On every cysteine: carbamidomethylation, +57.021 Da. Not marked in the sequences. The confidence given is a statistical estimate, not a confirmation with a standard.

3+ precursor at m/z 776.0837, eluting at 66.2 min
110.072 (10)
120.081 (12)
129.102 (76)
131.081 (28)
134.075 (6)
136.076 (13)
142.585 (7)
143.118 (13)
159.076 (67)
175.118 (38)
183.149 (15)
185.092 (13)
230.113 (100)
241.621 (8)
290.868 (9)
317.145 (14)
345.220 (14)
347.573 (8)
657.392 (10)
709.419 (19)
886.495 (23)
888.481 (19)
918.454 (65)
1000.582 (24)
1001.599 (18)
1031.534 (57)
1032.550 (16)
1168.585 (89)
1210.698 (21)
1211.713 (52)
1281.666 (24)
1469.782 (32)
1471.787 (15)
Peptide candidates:
* SAAVSSAALVSTLHLTNVSGDVAR: 0.90
Elemental formula: C98H168N30O35
Error: +0.2 ppm
Intensity explained: 59%
Bond coverage: 9 of 23
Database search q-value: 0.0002
Protein match: Coatomer subunit gamma (412083, A0A7M7GMC3)
Position in protein: 175-198
Residues the ladder does not order: S1-A2, V4-V10, S11-T12, T16-D21, V22-A23
Peak labels:
mz,ion
110.072,Imm-H
131.081,a2
159.076,b2
175.118,y1
230.113,b3
317.145,internal-SSAA
345.220,y3
918.454,y9
1031.534,y10
1032.550,b22-NH3++
1168.585,y11
1281.666,y12
1469.782,y14

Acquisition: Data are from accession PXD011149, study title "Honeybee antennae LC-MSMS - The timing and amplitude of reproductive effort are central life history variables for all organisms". Sampled organism(s): Apis mellifera. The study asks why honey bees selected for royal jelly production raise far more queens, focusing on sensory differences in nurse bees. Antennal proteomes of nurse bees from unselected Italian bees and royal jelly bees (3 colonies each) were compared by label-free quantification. Nurse bee antennae homogenized in liquid nitrogen, urea/thiourea/CHAPS lysis, trypsin digestion, high pH reversed-phase fractionation into 7 fractions; nano-LC-MS/MS on Q Exactive HF with EASY-nLC 1200; label-free quantification in PEAKS. The peptides come from proteins digested with trypsin.